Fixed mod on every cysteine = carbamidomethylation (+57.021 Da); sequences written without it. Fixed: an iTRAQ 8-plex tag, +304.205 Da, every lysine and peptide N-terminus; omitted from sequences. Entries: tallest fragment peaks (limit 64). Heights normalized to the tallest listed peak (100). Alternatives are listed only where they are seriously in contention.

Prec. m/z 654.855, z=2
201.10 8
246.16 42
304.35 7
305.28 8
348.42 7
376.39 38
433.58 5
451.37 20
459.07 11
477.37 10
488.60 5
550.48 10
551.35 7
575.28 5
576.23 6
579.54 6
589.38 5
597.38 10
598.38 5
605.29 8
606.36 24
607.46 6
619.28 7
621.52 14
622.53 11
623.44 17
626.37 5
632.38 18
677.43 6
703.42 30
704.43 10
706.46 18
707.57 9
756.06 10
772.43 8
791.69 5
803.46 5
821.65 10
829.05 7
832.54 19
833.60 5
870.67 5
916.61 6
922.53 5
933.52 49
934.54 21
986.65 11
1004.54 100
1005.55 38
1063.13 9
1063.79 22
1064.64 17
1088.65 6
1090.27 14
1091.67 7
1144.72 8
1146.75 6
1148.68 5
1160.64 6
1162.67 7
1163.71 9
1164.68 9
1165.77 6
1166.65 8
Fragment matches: 246.16 [y2], 575.28 [y5], 632.38 [y6], 703.42 [y7], 832.54 [y8], 933.52 [y9], 376.39 [b1], 477.37 [b2], 606.36 [b3], 677.43 [b4], 589.38 [b3-NH3], 803.46 [b6-H2O], 348.42 [a1], 706.46 [a5], 607.46 [b3 13C], 704.43 [y7 13C], 833.60 [y8 13C]
Proposed sequence: ATEAGSLEAR (confidence 99%)
Calculated mass: 1307.6988 Da
Explained intensity: 36%
Bonds covered: 6 of 9
Source protein: Rho guanine nucleotide exchange factor 2 (Arhgef2, Q5FVC2)
Location: 828-837
Measured neutral mass: 1307.695 Da
Order taken from the database: S6-E8, A9-R10

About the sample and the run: Taxon: Rattus rattus. Rat INS-1E insulinoma cells were treated with palmitate or thapsigargin over a time course (0, 4, 16, 24 h) in biological duplicate, each set labelled with iTRAQ 8-plex. The study maps the beta-cell proteome response to lipotoxicity and ER stress. The sample: material: INS-1E insulinoma cells; strain: INS-1E. Proteins were proteolysed with trypsin. Spectra were acquired by CID fragmentation; the instrument was LTQ Orbitrap Velos. The fragment scans are low resolution (about ±0.5 m/z).